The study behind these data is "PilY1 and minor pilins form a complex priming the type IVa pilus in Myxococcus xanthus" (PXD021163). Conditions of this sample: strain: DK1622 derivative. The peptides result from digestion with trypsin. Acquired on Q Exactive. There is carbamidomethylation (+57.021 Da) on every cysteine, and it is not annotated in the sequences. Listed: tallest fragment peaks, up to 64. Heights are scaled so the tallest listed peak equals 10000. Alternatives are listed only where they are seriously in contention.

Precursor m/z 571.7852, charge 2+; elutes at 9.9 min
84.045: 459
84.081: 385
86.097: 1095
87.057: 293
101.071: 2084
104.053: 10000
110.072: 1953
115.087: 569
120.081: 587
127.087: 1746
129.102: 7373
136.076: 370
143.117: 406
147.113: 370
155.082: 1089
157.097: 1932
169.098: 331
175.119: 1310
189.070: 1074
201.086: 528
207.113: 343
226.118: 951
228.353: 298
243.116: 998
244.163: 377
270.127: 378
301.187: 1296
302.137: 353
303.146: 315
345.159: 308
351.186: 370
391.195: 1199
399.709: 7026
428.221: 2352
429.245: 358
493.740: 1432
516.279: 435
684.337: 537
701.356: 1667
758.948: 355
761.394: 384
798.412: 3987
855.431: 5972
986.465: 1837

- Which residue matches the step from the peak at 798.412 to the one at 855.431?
  gap=57.019; residue=glycine (G); residue mass=57.021

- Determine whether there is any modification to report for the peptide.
  None to report.

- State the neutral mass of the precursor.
  Mass (neutral) 1141.556 Da, computed as (m/z − 1.00728) × 2.

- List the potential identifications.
  GVMGPQGSQGPK
Confidence: 0.99

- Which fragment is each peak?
  y1: 147.113
y2: 244.163
y3: 301.187
y4: 429.245
y5: 516.279
y7: 701.356
y7^2+: 351.186
y8: 798.412
y8^2+: 399.709
y9: 855.431
y9^2+: 428.221
y10: 986.465
y10^2+: 493.740
b2: 157.097
b4: 345.159
y7-NH3: 684.337
y8-NH3^2+: 391.195
b3-H2O: 270.127
a2: 129.102
internal-GP-CO: 127.087
internal-GP: 155.082
internal-MG: 189.070
internal-PQ: 226.118
Q-NH3 immonium: 84.045
K-NH3 immonium: 84.081
Q immonium: 101.071
M immonium: 104.053

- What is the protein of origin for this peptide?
  Collagen triple helix repeat protein (MXAN_5295, Q1D1M7), residues 76 to 87.

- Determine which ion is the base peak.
  Ion M immonium is the peak at m/z 104.053: the immonium ion of methionine.